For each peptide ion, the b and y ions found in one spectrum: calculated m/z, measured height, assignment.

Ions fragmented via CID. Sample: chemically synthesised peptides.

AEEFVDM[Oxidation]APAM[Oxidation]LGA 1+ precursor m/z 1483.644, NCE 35
575.286 -> I=54 = y6
576.266 -> I=4 = b5
646.323 -> I=12 = y7
691.293 -> I=6 = b6
793.358 -> I=8 = y8
838.329 -> I=4 = b7
908.385 -> I=12 = y9
909.366 -> I=32 = b8
1006.419 -> I=1 = b9
1007.454 -> I=6 = y10
1154.522 -> I=8 = y11
1283.565 -> I=6 = y12
1394.597 -> I=100 = b13
1412.607 -> I=1 = y13

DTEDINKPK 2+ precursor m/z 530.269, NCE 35
217.082 -> I=18 = b2
244.166 -> I=53 = y2
300.197 -> I=2 = y5++
346.124 -> I=10 = b3
357.711 -> I=3 = y6++
372.261 -> I=13 = y3
408.690 -> I=2 = b7++
422.232 -> I=34 = y7++
457.217 -> I=3 = b8++
461.151 -> I=40 = b4
472.756 -> I=100 = y8++
486.303 -> I=47 = y4
574.235 -> I=25 = b5
599.388 -> I=44 = y5
688.278 -> I=14 = b6
714.414 -> I=58 = y6
816.373 -> I=9 = b7
843.457 -> I=30 = y7
913.426 -> I=4 = b8

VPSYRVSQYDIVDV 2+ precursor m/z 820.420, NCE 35
332.182 -> I=3 = y3
445.266 -> I=2 = y4
560.293 -> I=1 = y5
598.291 -> I=21 = b10++
603.325 -> I=5 = b5
654.833 -> I=74 = b11++
702.393 -> I=5 = b6
704.367 -> I=25 = b12++
723.356 -> I=4 = y6
761.880 -> I=100 = b13++
770.886 -> I=9 = y13++
789.425 -> I=6 = b7
851.415 -> I=1 = y7
917.484 -> I=12 = b8
1037.515 -> I=1 = y9
1080.547 -> I=10 = b9
1193.616 -> I=1 = y10
1195.574 -> I=11 = b10
1308.658 -> I=21 = b11
1407.727 -> I=5 = b12
1443.711 -> I=1 = y12

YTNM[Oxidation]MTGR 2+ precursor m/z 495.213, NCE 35
175.119 -> I=1 = y1
232.140 -> I=2 = y2
265.118 -> I=12 = b2
333.188 -> I=7 = y3
363.157 -> I=7 = y6++
379.161 -> I=5 = b3
413.681 -> I=5 = y7++
464.229 -> I=100 = y4
611.264 -> I=13 = y5
657.237 -> I=3 = b5
725.307 -> I=54 = y6
826.355 -> I=6 = y7

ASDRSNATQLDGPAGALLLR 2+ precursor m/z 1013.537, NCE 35
631.279 -> I=1 = b6
642.430 -> I=2 = y6
755.423 -> I=2 = y15++
756.856 -> I=1 = b16++
810.520 -> I=2 = y8
813.398 -> I=1 = b17++
867.541 -> I=100 = y9
869.940 -> I=12 = b18++
876.989 -> I=23 = y17++
926.482 -> I=2 = b19++
931.423 -> I=2 = b9
934.503 -> I=2 = y18++
978.019 -> I=3 = y19++
982.568 -> I=10 = y10
1044.507 -> I=2 = b10
1095.652 -> I=2 = y11
1159.534 -> I=84 = b11
1216.555 -> I=1 = b12
1223.711 -> I=1 = y12
1324.758 -> I=2 = y13
1395.795 -> I=1 = y14
1596.870 -> I=1 = y16
1851.956 -> I=1 = b19

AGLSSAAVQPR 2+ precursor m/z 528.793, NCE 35
175.119 -> I=5 = y1
242.150 -> I=10 = b3
272.172 -> I=80 = y2
329.182 -> I=14 = b4
400.230 -> I=100 = y3
408.222 -> I=4 = y8++
416.214 -> I=13 = b5
464.764 -> I=13 = y9++
487.251 -> I=30 = b6
493.275 -> I=3 = y10++
499.299 -> I=65 = y4
558.288 -> I=27 = b7
570.336 -> I=83 = y5
641.373 -> I=41 = y6
657.357 -> I=50 = b8
728.405 -> I=36 = y7
785.415 -> I=50 = b9
815.437 -> I=34 = y8
882.468 -> I=1 = b10

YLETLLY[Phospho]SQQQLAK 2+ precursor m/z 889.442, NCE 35
277.155 -> I=3 = b2
331.234 -> I=5 = y3
406.197 -> I=6 = b3
459.293 -> I=11 = y4
507.245 -> I=7 = b4
579.781 -> I=2 = y9++
587.351 -> I=14 = y5
620.329 -> I=21 = b5
636.323 -> I=3 = y10++
686.847 -> I=6 = y11++
715.410 -> I=32 = y6
733.413 -> I=27 = b6
751.369 -> I=10 = y12++
802.442 -> I=66 = y7
976.443 -> I=29 = b7
1045.471 -> I=100 = y8
1063.475 -> I=8 = b8
1158.555 -> I=94 = y9
1191.533 -> I=9 = b9
1271.640 -> I=19 = y10
1319.592 -> I=13 = b10
1372.687 -> I=16 = y11
1447.651 -> I=7 = b11
1501.730 -> I=2 = y12
1560.734 -> I=12 = b12
1614.814 -> I=2 = y13
1631.772 -> I=14 = b13